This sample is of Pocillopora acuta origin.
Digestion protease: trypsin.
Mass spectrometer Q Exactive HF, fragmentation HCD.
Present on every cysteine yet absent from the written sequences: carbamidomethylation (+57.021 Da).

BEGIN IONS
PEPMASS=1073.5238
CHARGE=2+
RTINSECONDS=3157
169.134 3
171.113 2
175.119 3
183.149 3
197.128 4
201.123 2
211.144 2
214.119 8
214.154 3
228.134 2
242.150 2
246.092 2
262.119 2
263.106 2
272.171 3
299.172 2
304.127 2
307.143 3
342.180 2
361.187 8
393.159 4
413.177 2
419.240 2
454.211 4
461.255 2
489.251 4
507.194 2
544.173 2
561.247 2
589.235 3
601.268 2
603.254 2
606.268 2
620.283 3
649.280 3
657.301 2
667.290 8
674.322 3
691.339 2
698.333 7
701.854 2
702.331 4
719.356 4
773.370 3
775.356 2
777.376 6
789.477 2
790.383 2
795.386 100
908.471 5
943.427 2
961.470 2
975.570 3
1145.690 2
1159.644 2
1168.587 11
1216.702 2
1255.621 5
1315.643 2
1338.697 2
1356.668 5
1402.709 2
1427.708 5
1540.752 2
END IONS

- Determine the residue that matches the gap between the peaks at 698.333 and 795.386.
  Measured gap 97.053 versus residue mass 97.053: a match to proline (P).

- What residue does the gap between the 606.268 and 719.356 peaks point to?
  Between the peaks lies a gap of 113.088, matching leucine or isoleucine (L/I), for which the residue mass is 113.084.

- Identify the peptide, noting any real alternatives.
  VNFMNLATAP[+15.9949]YIPPFFCK
Probability: 99%

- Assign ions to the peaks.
  internal-IP-CO at 183.149 | internal-IP at 211.144 | b2 at 214.119 | internal-NL at 228.134 | internal-MN at 246.092 | internal-NF at 262.119 | internal-NLA at 299.172 | y2 at 307.143 | internal-PPF at 342.180 | b3 at 361.187 | internal-NFM at 393.159 | y3 at 454.211 | internal-PPFF at 489.251 | b5 at 606.268 | internal-PPFFC at 649.280 | y5 at 698.333 | b6-NH3 at 702.331 | b6 at 719.356 | b7-NH3 at 773.370 | y6 at 795.386 | y7 at 908.471 | y10 at 1255.621 | y11 at 1356.668 | y12 at 1427.708

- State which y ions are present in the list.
  y2, y3, y5, y6, y7, y10, y11 and y12.

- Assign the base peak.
  The ion at m/z 795.386 is y6, corresponding to the last 6 residues (PPFFCK), charge 1+.